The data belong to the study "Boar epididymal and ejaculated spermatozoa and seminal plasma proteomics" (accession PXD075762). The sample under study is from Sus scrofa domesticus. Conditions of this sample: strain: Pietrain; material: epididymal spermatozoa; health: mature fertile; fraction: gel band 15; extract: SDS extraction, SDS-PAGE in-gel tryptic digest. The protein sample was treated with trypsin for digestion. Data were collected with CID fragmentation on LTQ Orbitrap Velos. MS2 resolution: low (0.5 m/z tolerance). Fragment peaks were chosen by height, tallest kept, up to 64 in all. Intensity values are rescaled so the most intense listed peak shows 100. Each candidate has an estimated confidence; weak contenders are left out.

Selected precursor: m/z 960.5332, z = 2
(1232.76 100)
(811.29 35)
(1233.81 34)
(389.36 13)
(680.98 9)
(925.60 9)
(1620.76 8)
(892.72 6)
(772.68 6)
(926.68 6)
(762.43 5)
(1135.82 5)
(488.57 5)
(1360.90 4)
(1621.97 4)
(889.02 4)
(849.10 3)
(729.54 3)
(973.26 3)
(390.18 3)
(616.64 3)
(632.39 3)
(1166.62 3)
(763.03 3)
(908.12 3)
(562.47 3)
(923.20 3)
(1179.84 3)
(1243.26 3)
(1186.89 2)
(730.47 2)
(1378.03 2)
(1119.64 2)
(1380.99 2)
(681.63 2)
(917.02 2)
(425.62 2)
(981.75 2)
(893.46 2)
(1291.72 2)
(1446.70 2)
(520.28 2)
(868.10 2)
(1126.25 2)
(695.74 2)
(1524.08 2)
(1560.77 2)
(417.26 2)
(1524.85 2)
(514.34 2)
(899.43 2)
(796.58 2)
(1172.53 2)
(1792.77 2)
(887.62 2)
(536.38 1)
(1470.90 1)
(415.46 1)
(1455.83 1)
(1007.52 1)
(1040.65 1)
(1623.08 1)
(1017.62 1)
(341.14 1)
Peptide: VSIPYKPNEYLQVTLR - 0.99
PTMs: none
Elemental formula: C89H142N22O25
Theoretical neutral mass: 1919.0516 Da
Matched intensity: 64%
Bond coverage: 10 of 15
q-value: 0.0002
Order not fixed by the main ion series: V1-I3, N8-E9, T14-R16
Labelled peaks: y3 at 389.36 | y3 13C at 390.18 | y4 at 488.57 | y5 at 616.64 | y11++ at 680.98 | y6 at 729.54 | y12++ at 762.43 | y13++ at 811.29 | y7 at 892.72 | y9 at 1135.82 | y10 at 1232.76 | y10 13C at 1233.81 | y11 at 1360.90